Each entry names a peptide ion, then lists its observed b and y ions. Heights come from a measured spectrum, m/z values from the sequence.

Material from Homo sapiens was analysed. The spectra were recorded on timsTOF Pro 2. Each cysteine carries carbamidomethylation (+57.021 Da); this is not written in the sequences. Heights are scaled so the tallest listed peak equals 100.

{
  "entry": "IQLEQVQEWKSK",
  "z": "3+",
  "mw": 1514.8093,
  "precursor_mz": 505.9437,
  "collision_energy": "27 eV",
  "moz": [242.1499, 362.2398, 484.2766, 516.7773, 548.3191, 581.2986, 612.3351, 637.8406, 677.3617, 685.3591, 701.8699, 805.4203, 904.4887, 1032.5472, 1161.5898],
  "h": [34, 65, 37, 57, 51, 68, 50, 100, 60, 53, 94, 38, 30, 34, 54],
  "ann": ["b2", "y3", "b4", "y8++", "y4", "y9++", "b5", "y10++", "y5", "b11++", "y11++", "y6", "y7", "y8", "y9"]
}

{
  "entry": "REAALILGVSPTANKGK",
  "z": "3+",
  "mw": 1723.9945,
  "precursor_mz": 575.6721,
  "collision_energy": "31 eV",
  "moz": [271.1583, 327.7003, 358.2085, 384.2423, 401.7245, 412.7531, 428.2252, 446.2722, 451.2587, 479.7694, 505.8033, 517.3093, 536.3115, 541.3093, 618.3569, 640.3721, 654.3933, 697.3936, 715.4097, 767.4774, 802.4418, 824.4988, 901.5101, 923.5673, 958.5316, 1010.5993, 1071.6157, 1184.6997, 1297.7838],
  "h": [29, 13, 23, 8, 23, 16, 15, 18, 22, 23, 16, 14, 22, 17, 18, 33, 97, 19, 75, 32, 60, 100, 17, 18, 39, 20, 17, 14, 9],
  "ann": ["b5++", "b6++", "y7++", "b7++", "y8++", "b8++", "b4", "y4", "y9++", "y10++", "b10++", "y5", "y11++", "b5", "y6", "b13++", "b6", "b14++", "y7", "b7", "y8", "b8", "y9", "b9", "y10", "b10", "y11", "y12", "y13"]
}

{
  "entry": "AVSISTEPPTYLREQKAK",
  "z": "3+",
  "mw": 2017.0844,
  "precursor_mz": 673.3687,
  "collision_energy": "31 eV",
  "moz": [258.1448, 346.2449, 371.2289, 458.2609, 665.8775, 730.3988, 780.9227, 824.4387, 880.9807, 924.4967, 936.4967, 1233.6949, 1330.7478],
  "h": [13, 15, 17, 16, 72, 20, 23, 100, 14, 15, 15, 12, 17],
  "ann": ["b3", "y3", "b4", "b5", "y11++", "y12++", "y13++", "y14++", "y15++", "y16++", "b17++", "y10", "y11"]
}

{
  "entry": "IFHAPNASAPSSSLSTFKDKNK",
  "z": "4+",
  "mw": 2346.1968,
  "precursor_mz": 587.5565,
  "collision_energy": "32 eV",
  "moz": [261.1557, 389.2507, 398.2187, 469.2558, 484.2640, 504.2776, 540.8060, 566.3085, 584.3220, 627.8381, 632.3726, 671.3541, 680.3515, 719.8804, 751.3886, 755.3990, 779.4410, 798.9150, 838.4206, 880.4887, 891.4550, 909.4577, 967.5207, 975.5000, 1080.6047, 1167.6368],
  "h": [33, 49, 9, 100, 37, 37, 58, 16, 45, 26, 32, 35, 28, 50, 80, 35, 25, 49, 24, 39, 24, 31, 44, 37, 51, 28],
  "ann": ["y2", "y3", "b3", "b4", "y8++", "y4", "y9++", "b5", "y10++", "y11++", "y5", "y12++", "b6", "y13++", "b7", "y14++", "y6", "y15++", "b8", "y7", "y17++", "b9", "y8", "y19++", "y9", "y10"]
}

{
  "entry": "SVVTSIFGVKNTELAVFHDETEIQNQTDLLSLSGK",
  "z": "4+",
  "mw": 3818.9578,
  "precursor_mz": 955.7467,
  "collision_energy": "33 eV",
  "moz": [291.1663, 404.2504, 491.2824, 588.3170, 604.3665, 652.3463, 681.8668, 708.8883, 717.4505, 773.9274, 832.4775, 933.5251, 1061.5837, 1138.0839, 1175.6266, 1202.6052, 1259.1472, 1303.6852, 1323.1765, 1401.6932, 1543.7856, 1617.3198],
  "h": [40, 51, 59, 45, 100, 78, 63, 72, 58, 31, 61, 56, 47, 73, 35, 64, 53, 25, 32, 55, 5, 56],
  "ann": ["y3", "y4", "y5", "y11++", "y6", "y12++", "b13++", "y13++", "y7", "b15++", "y8", "y9", "y10", "b21++", "y11", "b22++", "b23++", "y12", "b24++", "y25++", "y28++", "y29++"]
}

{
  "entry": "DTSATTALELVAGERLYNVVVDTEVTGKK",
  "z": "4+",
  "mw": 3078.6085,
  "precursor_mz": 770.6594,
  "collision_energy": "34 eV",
  "moz": [217.1421, 275.2078, 375.1510, 476.1987, 488.7691, 532.3453, 538.3033, 577.2464, 661.3879, 761.3676, 762.4356, 860.9832, 877.4625, 890.4102, 896.4598, 954.0153, 976.5309, 989.5338, 1039.0680, 1075.5994, 1095.6101, 1160.1313, 1216.6733],
  "h": [6, 52, 39, 37, 52, 40, 69, 49, 35, 68, 50, 47, 79, 28, 52, 31, 52, 100, 49, 54, 51, 42, 18],
  "ann": ["y4++", "y2", "b4", "b5", "y9++", "y5", "y10++", "b6", "y6", "b8", "y7", "y15++", "y8", "b9", "b17++", "y17++", "y9", "y18++", "y19++", "y10", "y20++", "y21++", "y22++"]
}